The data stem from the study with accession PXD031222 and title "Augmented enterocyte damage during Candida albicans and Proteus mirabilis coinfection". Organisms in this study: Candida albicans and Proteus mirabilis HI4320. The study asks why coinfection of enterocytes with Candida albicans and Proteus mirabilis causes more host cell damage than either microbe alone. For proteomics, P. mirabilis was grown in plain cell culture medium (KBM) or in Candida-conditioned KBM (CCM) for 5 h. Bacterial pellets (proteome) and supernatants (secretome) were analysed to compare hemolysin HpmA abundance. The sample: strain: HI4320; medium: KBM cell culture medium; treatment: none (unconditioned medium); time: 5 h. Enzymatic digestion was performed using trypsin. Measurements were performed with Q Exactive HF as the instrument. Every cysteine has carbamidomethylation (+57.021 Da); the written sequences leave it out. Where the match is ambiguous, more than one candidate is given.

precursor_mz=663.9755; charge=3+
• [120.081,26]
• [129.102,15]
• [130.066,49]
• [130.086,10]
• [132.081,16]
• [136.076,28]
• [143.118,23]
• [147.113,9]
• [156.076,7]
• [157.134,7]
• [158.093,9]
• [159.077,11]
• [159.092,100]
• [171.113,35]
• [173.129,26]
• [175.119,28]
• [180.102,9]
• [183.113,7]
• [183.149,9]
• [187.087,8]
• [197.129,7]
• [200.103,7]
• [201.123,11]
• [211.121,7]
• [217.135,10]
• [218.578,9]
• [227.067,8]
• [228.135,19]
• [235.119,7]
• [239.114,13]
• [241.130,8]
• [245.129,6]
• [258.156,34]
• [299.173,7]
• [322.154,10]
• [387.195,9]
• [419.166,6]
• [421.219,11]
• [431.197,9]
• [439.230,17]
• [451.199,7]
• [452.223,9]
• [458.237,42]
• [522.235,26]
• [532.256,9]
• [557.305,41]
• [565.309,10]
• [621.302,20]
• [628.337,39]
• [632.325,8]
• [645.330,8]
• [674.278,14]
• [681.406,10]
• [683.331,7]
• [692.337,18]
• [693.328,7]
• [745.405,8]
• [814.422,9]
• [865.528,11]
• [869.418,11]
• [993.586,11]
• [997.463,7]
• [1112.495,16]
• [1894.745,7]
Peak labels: 120.081 is immonium F, 158.093 is y1-17, 159.092 is immonium W, 173.129 is a2, 175.119 is y1, 183.113 is b2-18, 201.123 is b2, 258.156 is y2-64, 322.154 is y2, 421.219 is b4-18, 431.197 is y7-17(2+), 439.230 is b4, 451.199 is y3, 458.237 is y4-64, 522.235 is y4, 557.305 is y5-64, 621.302 is y5, 628.337 is y6-64, 674.278 is int(PFADQD), 692.337 is y6, 814.422 is y7-64, 869.418 is b8, 997.463 is b9, 1112.495 is b10
Ranking:
#1 SLTHPFADQDWAVAEM[Oxidation]R, 0.99
Elemental formula: C87H128N24O28S; Matched intensity: 54%; Bond coverage: 11 of 16; Neutral mass: 1988.905 Da